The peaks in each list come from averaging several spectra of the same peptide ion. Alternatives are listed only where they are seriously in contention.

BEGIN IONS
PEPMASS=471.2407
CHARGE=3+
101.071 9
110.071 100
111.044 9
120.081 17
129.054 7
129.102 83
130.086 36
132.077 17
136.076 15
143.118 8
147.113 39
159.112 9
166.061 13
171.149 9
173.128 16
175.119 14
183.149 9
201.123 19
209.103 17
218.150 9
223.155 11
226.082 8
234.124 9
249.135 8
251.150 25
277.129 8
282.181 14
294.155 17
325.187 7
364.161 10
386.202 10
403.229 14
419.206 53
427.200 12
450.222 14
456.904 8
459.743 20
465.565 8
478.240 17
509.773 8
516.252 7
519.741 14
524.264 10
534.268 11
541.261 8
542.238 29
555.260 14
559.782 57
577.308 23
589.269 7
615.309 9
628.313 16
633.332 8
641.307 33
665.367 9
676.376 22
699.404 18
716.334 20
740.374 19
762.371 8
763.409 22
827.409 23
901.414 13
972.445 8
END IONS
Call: (+43.01)-LHAEFRPDQGAK - firm, 99%
Mods: carbamylation on the N-terminus
Bonds covered: 9 of 11
Protein match: Oligopeptidase A (prlC, P27298)
Location: 561-572
Stretches of unproven order: P7-D8, Q9-G10
Identified fragments: 147.113: y1; 218.150: y2; 403.229: y4; 615.309: y6; 459.743: y8^2+; 524.264: y9^2+; 559.782: y10^2+; 628.313: y11^2+; 419.206: y11^3+; 294.155: b2; 641.307: b5; 130.086: y1-NH3; 201.123: y2-NH3; 589.269: b10-NH3^2+; 129.102: a1; 465.565: prec-NH3^3+; 209.103: int. HA; 516.252: int. FRPD; 101.071: imm(Q); 110.071: imm(H); 120.081: imm(F)

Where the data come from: The sample was sourced from Escherichia coli. Fragmentation used: HCD.